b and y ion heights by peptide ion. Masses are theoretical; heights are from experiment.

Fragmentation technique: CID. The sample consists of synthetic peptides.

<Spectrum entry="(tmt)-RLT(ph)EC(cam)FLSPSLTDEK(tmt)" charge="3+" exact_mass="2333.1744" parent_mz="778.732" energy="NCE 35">
<mz_values>340.6883 361.2001 376.2757 386.2713 405.2096 461.2581 485.2249 499.3554 505.3183 509.7845 553.3005 558.7592 609.8426 615.3012 620.3453 658.8172 680.3694 683.3768 707.3436 721.3929 750.8596 763.3921 807.4016 809.4120 827.9134 834.4770 857.9255 915.4390 921.5090 969.4426 974.9625 979.9603 1018.5618 1105.5939 1116.5111 1218.6779 1229.5951 1316.6272 1365.7463 1525.7770</mz_values>
<intensity_values>2 3 30 5 4 2 14 6 29 24 10 24 25 55 25 16 16 9 17 71 100 33 9 6 5 12 16 26 11 2 3 14 64 27 4 10 7 2 3 2</intensity_values>
<ion>"b3(2+)" "y4(2+)" "y1" "b1" "b4(2+)" "y6(2+)" "b5(2+)" "b2" "y2" "y7(2+)" "y8(2+)" "b6(2+)" "y9(2+)" "b7(2+)" "y3" "b8(2+)" "b3" "y10(2+)" "b9(2+)" "y4" "b10(2+)" "y11(2+)" "b11(2+)" "b4" "y12(2+)" "y5" "b12(2+)" "b13(2+)" "y6" "b5" "y14(2+)" "b14(2+)" "y7" "y8" "b6" "y9" "b7" "b8" "y10" "y11"</ion>
</Spectrum>

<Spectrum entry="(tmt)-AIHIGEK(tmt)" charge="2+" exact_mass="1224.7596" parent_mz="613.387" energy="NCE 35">
<mz_values>301.2073 376.2757 406.7450 414.2914 463.2870 505.3183 551.3503 562.3398 664.4344 675.4238 721.4558 812.4828 850.4984 925.5668</mz_values>
<intensity_values>44 34 8 48 3 9 58 100 43 50 9 70 22 26</intensity_values>
<ion>"b1" "y1" "y5(2+)" "b2" "y6(2+)" "y2" "b3" "y3" "b4" "y4" "b5" "y5" "b6" "y6"</ion>
</Spectrum>

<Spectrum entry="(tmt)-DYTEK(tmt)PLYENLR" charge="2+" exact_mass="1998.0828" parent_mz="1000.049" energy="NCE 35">
<mz_values>345.1971 402.2459 508.2605 531.2885 609.3082 631.3770 653.3764 694.3519 695.8983 734.9080 738.3508 746.4221 799.4293 807.4359 827.9537 856.4508 904.4887 912.9929 1095.6086 1261.7466 1305.7455 1390.7892 1468.8088 1491.8369 1597.8514 1654.9001 1711.8943 1824.9784</mz_values>
<intensity_values>4 3 2 2 2 11 2 4 2 2 11 3 5 2 100 10 25 8 13 11 3 3 2 3 3 5 1 3</intensity_values>
<ion>"b1" "y3" "b2" "y4" "b3" "y8(2+)" "b7(2+)" "y5" "y9(2+)" "b8(2+)" "b4" "y10(2+)" "b9(2+)" "y6" "y11(2+)" "b10(2+)" "y7" "b11(2+)" "b5" "y8" "b7" "y9" "b8" "y10" "b9" "y11" "b10" "b11"</ion>
</Spectrum>

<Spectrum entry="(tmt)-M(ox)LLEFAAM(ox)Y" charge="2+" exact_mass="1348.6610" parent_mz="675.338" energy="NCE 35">
<mz_values>329.1166 400.1537 471.1908 490.2897 603.3737 618.2592 732.4163 747.3018 860.3859 879.4847 950.5219 1021.5590 1168.5944</mz_values>
<intensity_values>48 29 24 2 24 33 43 12 2 50 74 100 7</intensity_values>
<ion>"y2" "y3" "y4" "b2" "b3" "y5" "b4" "y6" "y7" "b5" "b6" "b7" "b8"</ion>
</Spectrum>

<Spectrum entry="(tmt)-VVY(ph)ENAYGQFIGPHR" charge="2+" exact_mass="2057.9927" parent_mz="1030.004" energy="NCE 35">
<mz_values>329.2386 409.2306 427.7352 428.3070 456.2459 466.2521 537.7776 573.2961 579.3362 630.3176 671.3367 694.8389 726.4045 800.3793 816.3538 854.4631 865.8879 911.4846 914.4222 942.9478 985.4594 1074.5480 1145.5851 1148.5227 1205.5441 1259.6279 1333.6027 1388.6705 1480.6711 1593.7551 1631.7002 1650.7766 1730.7687 1884.8883</mz_values>
<intensity_values>33 8 2 31 6 61 2 13 22 2 23 2 47 43 14 18 14 88 98 26 77 54 100 64 20 46 31 23 25 53 21 20 37 25</intensity_values>
<ion>"b1" "y3" "y7(2+)" "b2" "y8(2+)" "y4" "y9(2+)" "y10(2+)" "y5" "y11(2+)" "b3" "y12(2+)" "y6" "b4" "y13(2+)" "y7" "y14(2+)" "y8" "b5" "b14(2+)" "b6" "y9" "y10" "b7" "b8" "y11" "b9" "y12" "b10" "b11" "y13" "b12" "y14" "b14"</ion>
</Spectrum>

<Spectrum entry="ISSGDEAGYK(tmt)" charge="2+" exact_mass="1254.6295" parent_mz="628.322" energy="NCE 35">
<mz_values>201.1234 376.2757 456.2372 460.2038 484.7480 528.2640 539.3391 571.7800 589.2464 596.3605 660.2835 667.3976 717.3050 796.4402 880.3683 911.4672 968.4886 1055.5206</mz_values>
<intensity_values>1 46 1 10 1 24 29 16 8 100 12 43 6 14 12 5 6 5</intensity_values>
<ion>"b2" "y1" "y6(2+)" "b5" "y7(2+)" "y8(2+)" "y2" "y9(2+)" "b6" "y3" "b7" "y4" "b8" "y5" "b9" "y6" "y7" "y8"</ion>
</Spectrum>

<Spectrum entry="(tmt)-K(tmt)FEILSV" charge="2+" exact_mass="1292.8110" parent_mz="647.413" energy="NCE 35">
<mz_values>205.1183 431.2864 488.8152 545.3572 560.3290 587.4281 588.8733 863.5391 976.6232 1089.7073</mz_values>
<intensity_values>1 4 49 100 2 5 54 4 6 4</intensity_values>
<ion>"y2" "y4" "b4(2+)" "b5(2+)" "y5" "b1" "b6(2+)" "b3" "b4" "b5"</ion>
</Spectrum>

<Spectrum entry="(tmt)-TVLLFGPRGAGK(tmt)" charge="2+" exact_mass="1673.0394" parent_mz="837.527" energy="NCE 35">
<mz_values>331.2179 376.2757 430.2863 433.2972 436.2692 504.3343 509.8034 543.3704 561.3558 566.3455 585.8635 621.3820 622.8875 649.8928 656.4544 672.4217 717.4569 803.5228 814.5096 860.5443 871.5311 1018.5995 1113.6982 1131.6836 1170.7196 1241.7567 1244.7677 1298.7782 1343.8361</mz_values>
<intensity_values>20 24 40 10 3 13 9 67 33 6 9 2 6 3 100 8 5 59 33 21 64 66 17 43 9 5 33 26 23</intensity_values>
<ion>"b1" "y1" "b2" "y2" "y7(2+)" "y3" "y8(2+)" "b3" "y4" "y9(2+)" "b9(2+)" "b10(2+)" "y10(2+)" "b11(2+)" "b4" "y11(2+)" "y5" "b5" "y6" "b6" "y7" "y8" "b8" "y9" "b9" "b10" "y10" "b11" "y11"</ion>
</Spectrum>

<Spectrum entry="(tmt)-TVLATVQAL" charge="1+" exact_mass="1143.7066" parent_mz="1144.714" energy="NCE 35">
<mz_values>331.2179 430.2863 543.3704 614.4075 715.4551 814.5236 942.5822 1013.6193</mz_values>
<intensity_values>11 47 79 92 100 76 89 76</intensity_values>
<ion>"b1" "b2" "b3" "b4" "b5" "b6" "b7" "b8"</ion>
</Spectrum>